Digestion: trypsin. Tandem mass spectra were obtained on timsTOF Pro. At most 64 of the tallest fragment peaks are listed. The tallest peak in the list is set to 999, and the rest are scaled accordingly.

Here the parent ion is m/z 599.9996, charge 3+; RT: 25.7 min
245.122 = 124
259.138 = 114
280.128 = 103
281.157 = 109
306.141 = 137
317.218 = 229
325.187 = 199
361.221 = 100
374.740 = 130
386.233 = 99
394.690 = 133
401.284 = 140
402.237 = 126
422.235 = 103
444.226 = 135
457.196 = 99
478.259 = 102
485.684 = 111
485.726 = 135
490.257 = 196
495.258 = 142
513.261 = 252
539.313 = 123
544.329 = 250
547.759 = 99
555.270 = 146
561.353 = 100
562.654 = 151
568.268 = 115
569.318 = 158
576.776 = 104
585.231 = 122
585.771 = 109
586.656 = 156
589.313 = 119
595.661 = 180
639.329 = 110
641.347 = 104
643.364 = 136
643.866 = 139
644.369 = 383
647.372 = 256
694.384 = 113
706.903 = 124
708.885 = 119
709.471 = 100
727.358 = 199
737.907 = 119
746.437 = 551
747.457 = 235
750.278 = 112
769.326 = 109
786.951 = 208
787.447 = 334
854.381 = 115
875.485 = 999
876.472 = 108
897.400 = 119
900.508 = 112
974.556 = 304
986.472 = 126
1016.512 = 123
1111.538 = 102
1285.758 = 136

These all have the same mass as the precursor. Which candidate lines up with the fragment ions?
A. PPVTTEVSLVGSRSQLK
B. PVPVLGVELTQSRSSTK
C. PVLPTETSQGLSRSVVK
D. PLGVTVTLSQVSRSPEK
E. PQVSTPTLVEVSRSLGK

Option: E; peptide: PQVSTPTLVEVSRSLGK. Looking at matched b and y ions, we get 0 for A, 0 for B, 0 for C, 0 for D and 10 for E.

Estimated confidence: 0.99
Peak annotations:
* 317.218 = y3
* 647.372 = y6
* 746.437 = y7
* 875.485 = y8
* 974.556 = y9
* 544.329 = y10++
* 1285.758 = y12
* 786.951 = y15++
* 325.187 = b3
* 513.261 = b5
* 386.233 = y4-H2O
* 495.258 = b5-H2O
* 787.447 = y15++ M+1